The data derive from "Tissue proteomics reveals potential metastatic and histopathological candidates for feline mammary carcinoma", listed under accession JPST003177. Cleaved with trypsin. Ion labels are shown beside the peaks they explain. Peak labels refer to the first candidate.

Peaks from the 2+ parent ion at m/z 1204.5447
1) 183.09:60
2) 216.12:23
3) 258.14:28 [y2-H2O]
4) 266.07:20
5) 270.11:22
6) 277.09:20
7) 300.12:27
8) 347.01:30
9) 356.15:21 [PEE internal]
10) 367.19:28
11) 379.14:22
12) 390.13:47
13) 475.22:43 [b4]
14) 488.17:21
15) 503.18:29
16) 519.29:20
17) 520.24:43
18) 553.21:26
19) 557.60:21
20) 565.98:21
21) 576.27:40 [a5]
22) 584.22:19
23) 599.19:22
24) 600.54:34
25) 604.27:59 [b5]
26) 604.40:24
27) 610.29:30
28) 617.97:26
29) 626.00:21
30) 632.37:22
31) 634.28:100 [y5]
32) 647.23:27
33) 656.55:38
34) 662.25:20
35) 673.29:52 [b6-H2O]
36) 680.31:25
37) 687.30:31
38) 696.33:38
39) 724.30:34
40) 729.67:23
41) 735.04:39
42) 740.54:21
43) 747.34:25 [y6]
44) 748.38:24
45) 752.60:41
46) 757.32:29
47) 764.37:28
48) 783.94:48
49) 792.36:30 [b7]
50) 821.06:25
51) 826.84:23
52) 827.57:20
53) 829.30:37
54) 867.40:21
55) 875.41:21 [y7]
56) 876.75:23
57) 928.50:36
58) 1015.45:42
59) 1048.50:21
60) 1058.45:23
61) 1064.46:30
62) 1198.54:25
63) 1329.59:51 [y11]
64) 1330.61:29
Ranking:
1. IVDM(+15.99)ESTEGTPEEVQLNDEEK, probability 90%
PTMs: oxidation on M4
Chemical formula: C98H158N24O44S
Monoisotopic mass: 2407.0584 Da
Precursor mass error: +6.8 ppm
Share of listed intensity explained: 24%
Backbone bonds with an ion: 7 of 20
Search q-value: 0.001
Measured neutral mass: 2407.075 Da
Stretches of unproven order: I1-M4, S6-T7, E8-T10, P11-V14, N17-K21